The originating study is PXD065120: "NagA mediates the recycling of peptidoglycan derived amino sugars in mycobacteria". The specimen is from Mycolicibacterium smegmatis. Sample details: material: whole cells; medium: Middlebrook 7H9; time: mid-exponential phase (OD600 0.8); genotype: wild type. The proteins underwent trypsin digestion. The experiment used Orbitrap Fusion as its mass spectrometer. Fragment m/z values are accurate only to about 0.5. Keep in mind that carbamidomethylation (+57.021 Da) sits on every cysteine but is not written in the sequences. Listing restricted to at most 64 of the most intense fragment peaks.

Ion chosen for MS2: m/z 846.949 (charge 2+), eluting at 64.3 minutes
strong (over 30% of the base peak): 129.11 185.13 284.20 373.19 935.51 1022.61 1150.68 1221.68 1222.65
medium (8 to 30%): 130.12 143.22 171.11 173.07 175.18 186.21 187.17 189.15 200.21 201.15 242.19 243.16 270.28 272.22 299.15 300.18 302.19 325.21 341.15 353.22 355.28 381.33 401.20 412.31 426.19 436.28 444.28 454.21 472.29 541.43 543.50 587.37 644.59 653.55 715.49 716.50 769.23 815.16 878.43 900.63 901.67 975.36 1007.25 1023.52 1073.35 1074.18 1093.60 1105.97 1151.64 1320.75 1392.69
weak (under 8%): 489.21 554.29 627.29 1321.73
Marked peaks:
m/z 175.18: y1
m/z 401.20: y3
m/z 587.37: y5
m/z 715.49: y7
m/z 878.43: y8
m/z 935.51: y9
m/z 1022.61: y10
m/z 1093.60: y11
m/z 1150.68: y12
m/z 1221.68: y13
m/z 1320.75: y14
m/z 189.15: b2
m/z 302.19: b3
m/z 373.19: b4
m/z 472.29: b5
m/z 543.50: b6
m/z 270.28: y2-H2O
m/z 627.29: y6-NH3
m/z 171.11: b2-H2O
m/z 284.20: b3-H2O
m/z 355.28: b4-H2O
m/z 444.28: a5
m/z 716.50: y7 13C
m/z 1023.52: y10 13C
m/z 1151.64: y12 13C
m/z 1222.65: y13 13C
m/z 1321.73: y14 13C
Ranked matches:
- TSIAVAGASGYAGGEILR, 0.99
PTMs: none | Formula: C73H121N21O25 | Calculated mass: 1691.8842 Da | Intensity explained: 61% | Backbone bonds with an ion: 13 of 17 | Residues whose order the peaks leave open: T1-S2, A12-G13, G14-E15